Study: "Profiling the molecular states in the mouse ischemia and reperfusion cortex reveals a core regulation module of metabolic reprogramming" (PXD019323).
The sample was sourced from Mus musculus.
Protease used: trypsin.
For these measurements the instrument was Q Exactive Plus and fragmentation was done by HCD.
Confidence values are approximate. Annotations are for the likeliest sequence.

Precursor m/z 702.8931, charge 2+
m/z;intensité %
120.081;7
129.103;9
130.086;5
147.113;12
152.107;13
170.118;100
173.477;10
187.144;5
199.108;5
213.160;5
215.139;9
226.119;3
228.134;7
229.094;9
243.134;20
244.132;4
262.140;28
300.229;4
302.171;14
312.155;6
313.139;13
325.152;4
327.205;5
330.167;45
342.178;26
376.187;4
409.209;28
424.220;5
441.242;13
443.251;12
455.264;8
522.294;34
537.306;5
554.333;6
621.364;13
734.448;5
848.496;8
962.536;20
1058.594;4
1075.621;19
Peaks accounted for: [(147.113, "y1 +K"), (262.140, "y2 +D"), (409.209, "y3 +F"), (522.294, "y4 +L"), (621.364, "y5 +V"), (734.448, "y6 +L"), (848.496, "y7 +N"), (962.536, "y8 +N"), (1075.621, "y9 +L"), (330.167, "b2 +DK(hib)"), (443.251, "b3 +L"), (129.103, "y1-18"), (130.086, "y1-17"), (244.132, "y2-18"), (1058.594, "y9-17"), (312.155, "b2-18"), (313.139, "b2-17"), (302.171, "a2"), (213.160, "int(LV)"), (228.134, "int(LN)"), (229.094, "int(NN)"), (327.205, "int(NLV)"), (342.178, "int(LNN)"), (376.187, "int(LFD)"), (455.264, "int(LNNL)"), (120.081, "immonium F")]
Top candidate: DK(hib)LNNLVLFDK
Confidence: good, 90%
Competing matches: none
PTMs: hydroxyisobutyrylation on K2; Formula: C64H105N15O20; Share of listed intensity explained: 63%; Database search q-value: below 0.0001; Organism: Mus musculus; Observed mass: 1403.772 Da